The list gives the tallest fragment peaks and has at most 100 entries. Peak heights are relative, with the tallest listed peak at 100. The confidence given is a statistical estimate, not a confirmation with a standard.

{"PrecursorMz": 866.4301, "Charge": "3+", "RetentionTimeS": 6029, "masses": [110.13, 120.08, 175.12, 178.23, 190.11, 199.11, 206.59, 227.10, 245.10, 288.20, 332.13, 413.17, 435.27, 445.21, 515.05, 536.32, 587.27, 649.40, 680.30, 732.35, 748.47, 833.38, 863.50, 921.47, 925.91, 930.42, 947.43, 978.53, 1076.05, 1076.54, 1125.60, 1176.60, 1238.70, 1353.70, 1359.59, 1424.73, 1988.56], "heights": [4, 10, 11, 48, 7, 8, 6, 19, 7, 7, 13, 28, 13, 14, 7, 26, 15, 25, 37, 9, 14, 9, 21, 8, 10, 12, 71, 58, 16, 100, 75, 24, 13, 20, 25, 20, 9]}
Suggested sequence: KGMGQTETNPEADLFDDVITFIR (confidence 99%)
Mods: none
Molecular formula: C113H177N29O39S
Share of listed intensity explained: 66%
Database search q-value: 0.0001
Matched peaks:
* 1125.60 = y9
* 947.43 = b9
* 978.53 = y8
* 680.30 = b13²⁺
* 413.17 = internal PEAD
* 536.32 = y4
* 649.40 = y5
* 1359.59 = b13
* 863.50 = y7
* 1424.73 = y12
* 1353.70 = y11
* 227.10 = internal PE
* 587.27 = b11²⁺
* 748.47 = y6
* 435.27 = y3
* 1238.70 = y10
* 930.42 = b9-NH3
* 175.12 = y1
* 120.08 = imm(F)
* 833.38 = b8
* 199.11 = internal PE-CO
* 288.20 = y2

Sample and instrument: Protein cleavage by trypsin. Instrument used: Orbitrap Fusion Lumos. Fragmentation used: HCD.